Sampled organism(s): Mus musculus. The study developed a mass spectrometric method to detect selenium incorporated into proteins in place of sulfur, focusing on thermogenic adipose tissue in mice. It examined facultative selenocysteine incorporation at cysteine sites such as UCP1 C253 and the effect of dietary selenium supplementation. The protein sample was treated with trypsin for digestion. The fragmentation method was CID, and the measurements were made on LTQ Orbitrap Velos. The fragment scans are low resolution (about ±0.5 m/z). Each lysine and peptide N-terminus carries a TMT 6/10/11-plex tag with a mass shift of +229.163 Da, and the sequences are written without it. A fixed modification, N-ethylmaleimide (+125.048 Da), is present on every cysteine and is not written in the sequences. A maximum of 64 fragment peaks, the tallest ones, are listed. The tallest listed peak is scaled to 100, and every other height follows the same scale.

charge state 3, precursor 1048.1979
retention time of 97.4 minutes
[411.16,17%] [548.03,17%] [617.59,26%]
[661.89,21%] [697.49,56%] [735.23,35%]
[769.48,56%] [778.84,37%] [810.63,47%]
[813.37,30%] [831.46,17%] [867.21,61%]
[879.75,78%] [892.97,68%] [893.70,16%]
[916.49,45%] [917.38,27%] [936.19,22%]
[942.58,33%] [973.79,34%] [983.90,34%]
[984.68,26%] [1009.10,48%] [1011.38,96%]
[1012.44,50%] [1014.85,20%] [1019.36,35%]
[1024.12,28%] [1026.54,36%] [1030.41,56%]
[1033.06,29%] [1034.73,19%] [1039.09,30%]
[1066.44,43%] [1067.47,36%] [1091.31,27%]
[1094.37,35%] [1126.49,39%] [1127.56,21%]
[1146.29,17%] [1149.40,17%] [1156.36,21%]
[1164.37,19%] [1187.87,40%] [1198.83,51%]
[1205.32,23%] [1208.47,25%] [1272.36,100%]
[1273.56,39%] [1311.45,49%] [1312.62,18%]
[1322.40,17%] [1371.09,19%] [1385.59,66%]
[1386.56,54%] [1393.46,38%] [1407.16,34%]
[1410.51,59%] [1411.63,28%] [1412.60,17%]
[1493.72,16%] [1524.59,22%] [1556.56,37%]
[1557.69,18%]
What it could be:
#1 TPQNVPYQDLPHLVNADGQYLFCR, probability 90%
Monoisotopic mass: 3141.5545 Da
Precursor mass error: +5.5 ppm
Bond coverage: 11 of 23
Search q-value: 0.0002
Protein: Monoglyceride lipase (Mgll, O35678)
Protein positions: 10-33
Precursor neutral mass: 3141.572 Da
Order taken from the database: P2-V5, P6-D9, P11-H12, G18-F22, C23-R24
Assigned peaks:
411.16	b2-NH3
810.63	b12++
867.21	b13++
879.75	y14++
916.49	b14++
936.19	y15++
973.79	b15++
1009.10	b16++
1011.38	y7
1012.44	y7 isotope
1066.44	b17++
1126.49	y8
1127.56	y8 isotope
1187.87	y19++
1311.45	y10
1312.62	y10 isotope
1371.09	b22++
1385.59	b10
1386.56	b10 isotope
1407.16	y23++
1410.51	y11
1411.63	y11 isotope